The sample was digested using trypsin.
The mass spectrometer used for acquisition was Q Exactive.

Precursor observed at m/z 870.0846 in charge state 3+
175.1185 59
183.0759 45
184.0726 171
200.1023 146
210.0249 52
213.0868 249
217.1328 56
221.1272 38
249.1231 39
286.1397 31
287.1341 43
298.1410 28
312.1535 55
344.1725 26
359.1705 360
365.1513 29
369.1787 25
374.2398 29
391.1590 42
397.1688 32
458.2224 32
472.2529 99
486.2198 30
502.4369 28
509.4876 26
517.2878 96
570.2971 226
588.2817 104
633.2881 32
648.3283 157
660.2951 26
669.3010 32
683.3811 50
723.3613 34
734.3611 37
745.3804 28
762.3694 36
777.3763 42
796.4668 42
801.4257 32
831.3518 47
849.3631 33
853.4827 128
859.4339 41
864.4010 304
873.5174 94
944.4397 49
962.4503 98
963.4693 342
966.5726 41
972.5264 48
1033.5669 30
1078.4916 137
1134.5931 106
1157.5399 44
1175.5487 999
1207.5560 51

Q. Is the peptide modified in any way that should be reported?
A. No, none to report.

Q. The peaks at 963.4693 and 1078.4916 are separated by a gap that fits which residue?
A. It works out to 115.0223, which fits aspartate (D) (residue mass 115.0269).

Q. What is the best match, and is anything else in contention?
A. AEDGIFTDIPFNIPDVSEMGVWR
Confidence: 0.99
Not ruled out: none in contention

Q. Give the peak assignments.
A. y1 = 175.1185, b2-H2O = 183.0759, int PD = 213.0868, int FT-CO = 221.1272, int FT = 249.1231, int DGI = 286.1397, int PDV = 312.1535, y2-NH3 = 344.1725, int PFN = 359.1705, a5 = 458.2224, int IPFN = 472.2529, b5 = 486.2198, y4 = 517.2878, y10 2+ = 588.2817, b6 = 633.2881, y5 = 648.3283, y6 = 777.3763, b8-H2O = 831.3518, b8 = 849.3631, y7 = 864.4010, b9-H2O = 944.4397, b9 = 962.4503, y8 = 963.4693, y9 = 1078.4916, y10-H2O = 1157.5399, y10 = 1175.5487

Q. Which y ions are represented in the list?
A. y1, y4, y5, y6, y7, y8, y9 and y10.